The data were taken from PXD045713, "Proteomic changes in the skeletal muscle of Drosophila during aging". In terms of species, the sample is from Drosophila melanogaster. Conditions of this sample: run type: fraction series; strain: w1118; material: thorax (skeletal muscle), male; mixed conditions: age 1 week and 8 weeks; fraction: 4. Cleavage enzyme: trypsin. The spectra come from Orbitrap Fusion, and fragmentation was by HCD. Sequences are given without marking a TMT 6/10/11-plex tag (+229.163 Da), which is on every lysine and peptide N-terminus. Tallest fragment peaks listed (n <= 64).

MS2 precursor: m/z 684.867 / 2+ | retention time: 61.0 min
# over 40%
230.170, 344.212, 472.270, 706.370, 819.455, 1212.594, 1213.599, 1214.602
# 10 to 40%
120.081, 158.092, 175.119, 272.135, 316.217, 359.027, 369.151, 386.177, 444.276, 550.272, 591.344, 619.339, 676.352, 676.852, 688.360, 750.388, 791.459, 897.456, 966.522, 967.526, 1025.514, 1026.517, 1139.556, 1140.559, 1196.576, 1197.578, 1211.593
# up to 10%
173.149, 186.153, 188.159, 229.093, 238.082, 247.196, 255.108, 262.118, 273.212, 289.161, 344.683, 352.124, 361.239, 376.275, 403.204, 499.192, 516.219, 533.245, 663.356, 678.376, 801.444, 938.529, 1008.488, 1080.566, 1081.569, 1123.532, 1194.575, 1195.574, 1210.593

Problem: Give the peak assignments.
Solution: 175.119 (y1 +R) | 289.161 (y2 +N) | 403.204 (y3 +N) | 550.272 (y4 +F) | 663.356 (y5 +L) | 750.388 (y6 +S) | 897.456 (y7 +F) | 1025.514 (y8 +Q) | 344.212 (b1 +N) | 472.270 (b2 +Q) | 619.339 (b3 +F) | 706.370 (b4 +S) | 819.455 (b5 +L) | 966.522 (b6 +F) | 1080.566 (b7 +N) | 158.092 (y1-17) | 272.135 (y2-17) | 386.177 (y3-17) | 533.245 (y4-17) | 1008.488 (y8-17) | 688.360 (b4-18) | 801.444 (b5-18) | 316.217 (a1) | 444.276 (a2) | 591.344 (a3) | 678.376 (a4) | 791.459 (a5) | 938.529 (a6) | 676.352 (prec-17^2) | 229.093 (internal NN) | 262.118 (internal FN) | 120.081 (F immonium) | 230.170 (whole tag) | 676.852 (prec-17^2+i) | 967.526 (b6+i) | 1026.517 (y8+i) | 1081.569 (b7+i)

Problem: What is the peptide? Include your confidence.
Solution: NQFSLFNNR
Est. probability: 0.99

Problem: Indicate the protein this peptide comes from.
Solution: tyrosinase (Q27598), residues 82 to 90 (other genes whose proteins hold it: 2).

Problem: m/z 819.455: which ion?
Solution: m/z 819.455 is b5: the first 5 residues (NQFSL), charge 1+.

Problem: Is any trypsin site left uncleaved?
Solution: Zero.

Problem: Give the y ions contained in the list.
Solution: y1, y2, y3, y4, y5, y6, y7 and y8.